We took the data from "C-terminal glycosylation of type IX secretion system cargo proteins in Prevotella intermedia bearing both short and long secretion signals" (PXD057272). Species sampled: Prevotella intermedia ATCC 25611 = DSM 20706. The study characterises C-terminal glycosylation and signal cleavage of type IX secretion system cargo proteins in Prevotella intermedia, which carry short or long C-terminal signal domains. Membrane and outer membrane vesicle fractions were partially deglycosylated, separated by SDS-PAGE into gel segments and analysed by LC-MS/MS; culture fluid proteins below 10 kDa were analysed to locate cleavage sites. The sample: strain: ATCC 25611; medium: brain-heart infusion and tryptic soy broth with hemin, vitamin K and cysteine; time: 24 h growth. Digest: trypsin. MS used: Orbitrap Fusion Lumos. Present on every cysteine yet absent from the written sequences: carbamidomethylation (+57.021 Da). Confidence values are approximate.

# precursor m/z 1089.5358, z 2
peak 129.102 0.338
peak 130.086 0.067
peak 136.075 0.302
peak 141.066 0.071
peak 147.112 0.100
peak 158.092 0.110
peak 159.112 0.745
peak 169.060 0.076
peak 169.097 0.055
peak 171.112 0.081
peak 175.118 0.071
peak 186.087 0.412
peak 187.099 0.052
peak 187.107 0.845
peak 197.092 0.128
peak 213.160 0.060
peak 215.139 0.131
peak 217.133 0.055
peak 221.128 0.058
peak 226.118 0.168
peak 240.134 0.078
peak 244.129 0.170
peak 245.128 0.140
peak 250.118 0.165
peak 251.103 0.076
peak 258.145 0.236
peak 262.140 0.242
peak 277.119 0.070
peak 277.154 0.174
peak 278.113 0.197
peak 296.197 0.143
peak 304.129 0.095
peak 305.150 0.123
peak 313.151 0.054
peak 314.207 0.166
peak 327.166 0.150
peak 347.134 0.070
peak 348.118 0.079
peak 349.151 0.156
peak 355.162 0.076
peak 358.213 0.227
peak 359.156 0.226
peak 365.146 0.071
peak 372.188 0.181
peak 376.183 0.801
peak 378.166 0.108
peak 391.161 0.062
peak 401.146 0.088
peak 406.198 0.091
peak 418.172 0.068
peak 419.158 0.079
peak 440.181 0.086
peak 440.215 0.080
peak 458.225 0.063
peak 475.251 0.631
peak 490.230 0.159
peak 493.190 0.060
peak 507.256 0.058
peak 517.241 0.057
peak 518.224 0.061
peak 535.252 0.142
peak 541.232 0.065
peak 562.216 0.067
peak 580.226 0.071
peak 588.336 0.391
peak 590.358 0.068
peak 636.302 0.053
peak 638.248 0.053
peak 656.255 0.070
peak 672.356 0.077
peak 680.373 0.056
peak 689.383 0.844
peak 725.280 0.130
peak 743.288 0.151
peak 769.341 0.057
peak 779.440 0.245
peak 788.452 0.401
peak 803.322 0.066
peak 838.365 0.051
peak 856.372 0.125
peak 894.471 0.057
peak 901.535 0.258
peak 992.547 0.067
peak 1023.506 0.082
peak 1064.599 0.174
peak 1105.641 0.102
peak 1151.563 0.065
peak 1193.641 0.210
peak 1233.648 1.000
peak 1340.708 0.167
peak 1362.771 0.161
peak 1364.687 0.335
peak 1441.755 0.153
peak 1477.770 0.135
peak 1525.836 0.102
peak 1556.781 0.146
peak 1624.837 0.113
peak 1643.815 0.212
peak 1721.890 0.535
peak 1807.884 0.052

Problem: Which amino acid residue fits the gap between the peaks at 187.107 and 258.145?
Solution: Taking the difference yields 71.038, in agreement with alanine (A), residue mass 71.037.

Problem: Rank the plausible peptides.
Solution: SVANYSDTFEYLVTLVNDK
Reliability: 99%

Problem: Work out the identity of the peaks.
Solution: 187.11 b2, 689.38 y6, 376.18 y3, 159.11 a2, 475.25 y4, 186.09 int AN, 788.45 y7, 588.34 y5, 129.10 y1-H2O, 136.08 immonium Y, 901.54 y8, 262.14 y2, 258.15 b3, 359.16 y3-NH3, 1643.82 y14, 1193.64 y10, 278.11 int NY, 372.19 b4, 1064.60 y9, 277.15 int YL, 244.13 y2-H2O, 1340.71 y11, 314.21 int LVT, 250.12 int NY-CO, 349.15 int ANY, 1441.76 y12, 1556.78 y13, 296.20 int LVT-H2O, 535.25 b5, 215.14 int TL, 158.09 int AN-CO, 378.17 int TFE, 147.11 y1, 406.20 int EYL, 440.18 int FEY, 171.11 int VA, 240.13 b3-H2O, 672.36 y6-NH3, 251.10 int YS, 355.16 b4-NH3, 365.15 int NYS, 277.12 int FE, 347.13 int NYS-H2O, 130.09 y1-NH3, 541.23 int TFEY, 458.23 y4-NH3, 518.22 b5-NH3, 213.16 int LV, 493.19 int DTFE, 507.26 a5, 517.24 b5-H2O, 169.10 b2-H2O, 838.37 b8

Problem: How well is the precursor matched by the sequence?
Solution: The computed m/z is 1089.5337; the error is therefore +1.9 ppm.

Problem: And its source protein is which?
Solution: WG repeat-containing protein (CLI71_10025, A0A1P8JKW7), residues 88 to 106 (not unique: other genes encoding it, 6).

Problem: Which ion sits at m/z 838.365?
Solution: m/z 838.365 is labelled b8, which refers to the first 8 residues (SVANYSDT), charge 1+.

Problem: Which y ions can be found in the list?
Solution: y1, y2, y3, y4, y5, y6, y7, y8, y9, y10, y11, y12, y13 and y14.